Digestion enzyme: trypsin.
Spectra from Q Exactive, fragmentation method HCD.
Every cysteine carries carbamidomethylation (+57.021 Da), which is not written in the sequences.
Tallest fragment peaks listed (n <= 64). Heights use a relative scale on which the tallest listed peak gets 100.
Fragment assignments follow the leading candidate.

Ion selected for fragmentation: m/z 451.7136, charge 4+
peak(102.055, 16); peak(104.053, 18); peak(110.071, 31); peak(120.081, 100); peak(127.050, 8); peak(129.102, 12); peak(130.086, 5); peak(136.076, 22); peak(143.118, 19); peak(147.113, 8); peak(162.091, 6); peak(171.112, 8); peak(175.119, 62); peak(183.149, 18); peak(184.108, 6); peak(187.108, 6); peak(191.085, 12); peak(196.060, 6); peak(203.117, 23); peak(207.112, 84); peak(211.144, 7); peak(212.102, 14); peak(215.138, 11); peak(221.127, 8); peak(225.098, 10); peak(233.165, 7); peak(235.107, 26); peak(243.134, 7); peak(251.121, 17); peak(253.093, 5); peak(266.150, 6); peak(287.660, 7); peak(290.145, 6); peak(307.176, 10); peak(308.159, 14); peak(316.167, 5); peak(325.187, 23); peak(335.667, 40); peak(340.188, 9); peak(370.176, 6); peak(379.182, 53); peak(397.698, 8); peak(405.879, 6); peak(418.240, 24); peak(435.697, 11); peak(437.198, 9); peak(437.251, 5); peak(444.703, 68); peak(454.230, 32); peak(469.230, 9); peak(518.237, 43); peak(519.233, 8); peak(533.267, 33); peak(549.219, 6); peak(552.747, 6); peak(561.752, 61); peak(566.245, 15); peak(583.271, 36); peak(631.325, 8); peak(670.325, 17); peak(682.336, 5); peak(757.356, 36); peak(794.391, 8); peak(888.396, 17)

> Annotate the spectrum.
mz,ion
175.119,y1
290.145,y2
418.240,y3
533.267,y4
670.325,y5
335.667,y5 2+
757.356,y6
379.182,y6 2+
888.396,y7
444.703,y7 2+
518.237,y8 2+
561.752,y9 2+
212.102,b2
325.187,b3
454.230,b4
583.271,b5
682.336,b6
370.176,y6-H2O 2+
435.697,y7-H2O 2+
552.747,y9-H2O 2+
307.176,b3-H2O
308.159,b3-NH3
437.198,b4-NH3
566.245,b5-NH3
184.108,a2
183.149,internal PI-CO
187.108,internal VS
207.112,internal SF-CO
211.144,internal PI
215.138,internal IE-CO
225.098,internal SH
235.107,internal SF
243.134,internal IE
253.093,internal HD
340.188,internal PIE
469.230,internal PIEE
102.055,E immonium
104.053,M immonium
110.071,H immonium
120.081,F immonium

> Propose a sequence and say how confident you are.
NPIEEVSFMSHDKDR - 0.99